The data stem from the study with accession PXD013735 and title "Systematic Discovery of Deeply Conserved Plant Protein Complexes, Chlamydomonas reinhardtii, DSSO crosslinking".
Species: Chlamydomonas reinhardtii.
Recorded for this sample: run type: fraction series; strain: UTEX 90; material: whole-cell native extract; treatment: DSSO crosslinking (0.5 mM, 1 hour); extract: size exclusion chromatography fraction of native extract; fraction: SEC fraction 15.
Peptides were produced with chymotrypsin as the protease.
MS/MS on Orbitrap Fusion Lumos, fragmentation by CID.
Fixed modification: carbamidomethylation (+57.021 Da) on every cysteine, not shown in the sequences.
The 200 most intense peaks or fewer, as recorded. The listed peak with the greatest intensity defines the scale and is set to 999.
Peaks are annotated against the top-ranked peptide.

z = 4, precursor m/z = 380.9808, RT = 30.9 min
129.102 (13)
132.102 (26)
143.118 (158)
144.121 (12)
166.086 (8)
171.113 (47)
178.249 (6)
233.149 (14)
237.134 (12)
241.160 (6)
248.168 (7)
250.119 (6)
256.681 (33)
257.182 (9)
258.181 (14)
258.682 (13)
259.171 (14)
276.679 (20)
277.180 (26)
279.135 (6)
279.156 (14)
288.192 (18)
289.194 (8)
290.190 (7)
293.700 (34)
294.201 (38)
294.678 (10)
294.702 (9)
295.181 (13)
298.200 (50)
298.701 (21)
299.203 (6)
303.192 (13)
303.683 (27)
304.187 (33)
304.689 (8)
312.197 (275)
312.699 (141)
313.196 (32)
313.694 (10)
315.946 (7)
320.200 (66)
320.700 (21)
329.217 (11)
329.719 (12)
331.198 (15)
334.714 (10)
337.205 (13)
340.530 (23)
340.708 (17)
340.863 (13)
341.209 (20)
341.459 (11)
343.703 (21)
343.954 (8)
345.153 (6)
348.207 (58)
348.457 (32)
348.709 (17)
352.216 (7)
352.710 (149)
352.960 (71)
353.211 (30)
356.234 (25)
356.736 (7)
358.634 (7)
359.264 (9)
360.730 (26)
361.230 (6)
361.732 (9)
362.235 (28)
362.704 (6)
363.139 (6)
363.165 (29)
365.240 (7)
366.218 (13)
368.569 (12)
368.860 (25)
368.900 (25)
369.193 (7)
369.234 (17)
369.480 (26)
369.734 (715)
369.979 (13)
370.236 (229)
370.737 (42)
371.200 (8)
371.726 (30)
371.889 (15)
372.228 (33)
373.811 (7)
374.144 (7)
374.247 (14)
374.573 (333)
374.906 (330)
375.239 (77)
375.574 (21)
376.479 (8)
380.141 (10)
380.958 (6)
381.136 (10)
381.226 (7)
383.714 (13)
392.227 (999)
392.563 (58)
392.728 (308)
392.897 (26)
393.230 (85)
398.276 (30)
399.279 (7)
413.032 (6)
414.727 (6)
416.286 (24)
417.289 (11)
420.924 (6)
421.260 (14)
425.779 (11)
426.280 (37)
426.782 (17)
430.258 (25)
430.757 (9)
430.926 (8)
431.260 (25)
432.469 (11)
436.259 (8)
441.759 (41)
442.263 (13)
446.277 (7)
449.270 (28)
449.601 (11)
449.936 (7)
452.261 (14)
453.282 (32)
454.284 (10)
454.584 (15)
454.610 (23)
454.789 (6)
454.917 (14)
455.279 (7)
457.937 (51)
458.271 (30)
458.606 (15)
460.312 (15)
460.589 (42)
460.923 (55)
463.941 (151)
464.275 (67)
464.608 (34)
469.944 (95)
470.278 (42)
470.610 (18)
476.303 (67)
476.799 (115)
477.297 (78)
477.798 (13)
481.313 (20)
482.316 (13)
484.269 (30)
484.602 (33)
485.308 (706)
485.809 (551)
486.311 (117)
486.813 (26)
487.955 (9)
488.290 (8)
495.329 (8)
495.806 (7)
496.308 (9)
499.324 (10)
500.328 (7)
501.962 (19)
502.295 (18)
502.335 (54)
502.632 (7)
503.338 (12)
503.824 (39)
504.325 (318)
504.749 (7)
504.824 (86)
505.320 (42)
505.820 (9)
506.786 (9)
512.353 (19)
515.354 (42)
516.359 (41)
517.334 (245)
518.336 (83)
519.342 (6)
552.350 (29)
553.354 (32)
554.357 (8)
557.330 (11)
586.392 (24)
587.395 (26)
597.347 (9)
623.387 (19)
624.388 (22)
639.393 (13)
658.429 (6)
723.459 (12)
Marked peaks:
132.102	y1 +L
233.149	y2 +T
502.335	y4 +RI
639.393	y5 +H
320.200	y5(2+)
369.734	y6(2+) +V
334.714	b5(2+)
392.227	b6(2+) +D
441.759	b7(2+) +V
340.530	b8(3+) +H
430.258	b10(3+) +RI
463.941	b11(3+) +T
485.308	y4-17
360.730	y6-18(2+)
383.714	b6-17(2+)
376.479	precursor-18(4+)
237.134	int. VH
320.700	y5(2+)+i
340.863	b8(3+)+i
361.230	y6-18(2+)+i
370.236	y6(2+)+i
370.737	y6(2+)+2i
392.728	b6(2+)+i
393.230	b6(2+)+2i
442.263	b7(2+)+i
464.275	b11(3+)+i
464.608	b11(3+)+2i
486.311	y4-17+i
503.338	y4+i
Suggested sequence: RLLREDVHRITL
Certainty: 99%
Modified residues: none | Formula: C66H117N23O18 | Monoisotopic mass: 1519.8947 Da | Matched intensity: 40% | Bonds covered: 6 of 11 | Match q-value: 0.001